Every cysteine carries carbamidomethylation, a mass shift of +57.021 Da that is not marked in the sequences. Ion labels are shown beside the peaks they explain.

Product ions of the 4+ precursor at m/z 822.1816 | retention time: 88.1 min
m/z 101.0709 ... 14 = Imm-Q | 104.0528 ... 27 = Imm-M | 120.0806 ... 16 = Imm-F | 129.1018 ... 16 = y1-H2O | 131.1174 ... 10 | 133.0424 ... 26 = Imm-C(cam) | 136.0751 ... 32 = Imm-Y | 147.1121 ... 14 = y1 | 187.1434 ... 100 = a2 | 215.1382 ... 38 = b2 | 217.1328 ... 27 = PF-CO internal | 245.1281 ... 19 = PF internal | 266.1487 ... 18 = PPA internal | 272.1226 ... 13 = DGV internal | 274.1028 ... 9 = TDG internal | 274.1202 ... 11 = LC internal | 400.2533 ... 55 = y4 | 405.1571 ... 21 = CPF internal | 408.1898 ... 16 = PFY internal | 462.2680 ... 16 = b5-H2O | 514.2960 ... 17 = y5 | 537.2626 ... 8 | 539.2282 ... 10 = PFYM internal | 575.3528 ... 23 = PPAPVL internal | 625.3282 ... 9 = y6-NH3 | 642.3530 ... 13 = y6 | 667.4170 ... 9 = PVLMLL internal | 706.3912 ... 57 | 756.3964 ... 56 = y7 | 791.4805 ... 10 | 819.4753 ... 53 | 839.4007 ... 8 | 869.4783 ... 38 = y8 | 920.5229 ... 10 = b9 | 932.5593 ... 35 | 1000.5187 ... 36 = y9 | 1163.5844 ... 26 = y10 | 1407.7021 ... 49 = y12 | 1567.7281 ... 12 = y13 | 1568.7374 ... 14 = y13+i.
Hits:
  TLPPAPVLMLLSTDGVLCPFYMINQNPGVK - high
Modifications: only the fixed ones | Formula: C150H241N35O41S3 | Calculated mass: 3284.7011 Da | Matched intensity: 82% | Bond coverage: 12 of 29 | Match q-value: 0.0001

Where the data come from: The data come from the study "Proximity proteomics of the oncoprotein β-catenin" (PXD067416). Origin (species): Homo sapiens. Conditions of this sample: strain: HEK293T; material: cells, streptavidin pull-down of biotinylated proteins; treatment: biotin; dose: 500 µM biotin; time: 0.5 h biotin labelling; medium: DMEM with 10% fetal bovine serum. Protease: trypsin. The mass spectrometer used was LTQ Orbitrap Velos, with HCD as the fragmentation method.